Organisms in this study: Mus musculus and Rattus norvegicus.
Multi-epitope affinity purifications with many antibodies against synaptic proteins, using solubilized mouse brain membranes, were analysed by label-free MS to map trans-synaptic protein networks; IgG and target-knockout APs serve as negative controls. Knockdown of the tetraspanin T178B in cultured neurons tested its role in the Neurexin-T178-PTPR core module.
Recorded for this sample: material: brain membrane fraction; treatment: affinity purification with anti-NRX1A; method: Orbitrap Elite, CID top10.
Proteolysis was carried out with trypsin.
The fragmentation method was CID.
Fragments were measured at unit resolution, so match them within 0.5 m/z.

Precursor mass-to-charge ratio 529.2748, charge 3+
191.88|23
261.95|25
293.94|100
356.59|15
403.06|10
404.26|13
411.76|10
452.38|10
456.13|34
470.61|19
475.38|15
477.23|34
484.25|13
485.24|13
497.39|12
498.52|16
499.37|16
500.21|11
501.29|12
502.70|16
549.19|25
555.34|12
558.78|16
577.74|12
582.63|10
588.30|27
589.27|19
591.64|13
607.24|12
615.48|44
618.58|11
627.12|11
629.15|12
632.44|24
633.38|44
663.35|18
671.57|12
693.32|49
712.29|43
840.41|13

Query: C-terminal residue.
Lysine (K)

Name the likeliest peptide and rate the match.
SLGVLYLQYGDETK
Estimated probability: 99%
Close rivals: none

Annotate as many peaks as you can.
452.38	b5-H2O
477.23	y8^2
549.19	y5
558.78	y9^2
615.48	y10^2
633.38	b6
693.32	y12^2
712.29	y6
840.41	y7

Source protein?
Sickle tail protein (Skt, A2AQ25, Mus musculus), residues 183 to 196; the same sequence is also encoded elsewhere (other genes: 3).

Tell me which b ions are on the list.
b6.

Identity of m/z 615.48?
The peak at m/z 615.48 is the ion y10^2, which here means the last 10 residues (LYLQYGDETK), charge 2+.